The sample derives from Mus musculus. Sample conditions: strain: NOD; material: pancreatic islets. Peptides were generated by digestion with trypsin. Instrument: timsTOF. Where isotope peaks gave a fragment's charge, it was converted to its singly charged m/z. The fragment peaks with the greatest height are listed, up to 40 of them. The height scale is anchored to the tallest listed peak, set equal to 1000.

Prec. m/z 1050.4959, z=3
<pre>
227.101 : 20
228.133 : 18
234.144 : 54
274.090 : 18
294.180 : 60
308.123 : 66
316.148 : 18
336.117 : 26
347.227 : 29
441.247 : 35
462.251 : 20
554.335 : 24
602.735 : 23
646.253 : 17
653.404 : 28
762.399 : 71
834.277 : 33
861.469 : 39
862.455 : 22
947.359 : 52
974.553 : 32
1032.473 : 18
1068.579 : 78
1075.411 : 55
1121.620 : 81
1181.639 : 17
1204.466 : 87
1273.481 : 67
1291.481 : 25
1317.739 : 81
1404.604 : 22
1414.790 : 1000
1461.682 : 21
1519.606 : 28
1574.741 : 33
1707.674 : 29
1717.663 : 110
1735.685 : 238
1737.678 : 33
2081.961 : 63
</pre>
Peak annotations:
- 234.14: y2 +SK
- 347.23: y3 +I
- 462.25: y4 +D
- 762.40: y7 +SNV
- 861.47: y8 +V
- 974.55: y9 +L
- 1121.62: y10 +F
- 1317.74: y12 +PV
- 1414.79: y13 +P
- 336.12: b2 +(+57.02)-DY
- 834.28: b6
- 947.36: b7 +L
- 1075.41: b8 +Q
- 1204.47: b9 +E
- 602.74: b9²⁺
- 1291.48: b10 +S
- 646.25: b10²⁺
- 1404.60: b11 +L
- 1519.61: b12 +D
- 1735.69: b14 +SE
- 1273.48: b10-H2O
- 1717.66: b14-H2O
- 308.12: a2
- 227.10: internal EP
- 294.18: internal PPV
- 316.15: internal SLD
- 441.25: internal PPVF
- 554.34: internal PPVFL
- 653.40: internal PPVFLV
Assignment: (+57.02)-DYC(+57.02)SNHLQESLDSEPPVFLVSNVDISK
Confidence: low, 50%
Could also be: D(+57.02)YC(+57.02)SNHLQESLDSEPPVFLVSNVDISK - very low, 20%
The fragments leave the site open.